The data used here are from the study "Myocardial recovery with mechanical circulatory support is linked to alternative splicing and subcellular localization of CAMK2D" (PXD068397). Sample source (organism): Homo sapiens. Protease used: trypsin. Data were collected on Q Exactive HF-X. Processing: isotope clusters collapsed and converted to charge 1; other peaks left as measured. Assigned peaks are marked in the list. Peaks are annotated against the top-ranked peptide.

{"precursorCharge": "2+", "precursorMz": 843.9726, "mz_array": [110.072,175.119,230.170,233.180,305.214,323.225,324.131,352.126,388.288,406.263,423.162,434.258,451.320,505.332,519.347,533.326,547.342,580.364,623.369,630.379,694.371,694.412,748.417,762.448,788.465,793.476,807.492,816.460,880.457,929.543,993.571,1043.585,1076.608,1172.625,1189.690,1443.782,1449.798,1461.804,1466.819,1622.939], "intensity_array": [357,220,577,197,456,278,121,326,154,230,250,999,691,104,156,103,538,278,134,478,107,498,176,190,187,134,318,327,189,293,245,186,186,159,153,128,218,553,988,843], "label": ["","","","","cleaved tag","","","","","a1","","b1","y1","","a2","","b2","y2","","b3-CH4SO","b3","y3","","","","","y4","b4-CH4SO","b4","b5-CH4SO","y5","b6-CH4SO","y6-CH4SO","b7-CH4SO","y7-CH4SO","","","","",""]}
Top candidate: [+304.2071]-ELM[+15.9949]WLNEK[+304.2071], 99%
Monoisotopic mass: 1685.9308 Da; Mass error: -0.1 ppm; Intensity explained: 51%; Bonds covered: 7 of 7; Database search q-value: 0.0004; From protein: Plectin (PLEC, Q15149); Species: Homo sapiens; Measured neutral mass: 1685.931 Da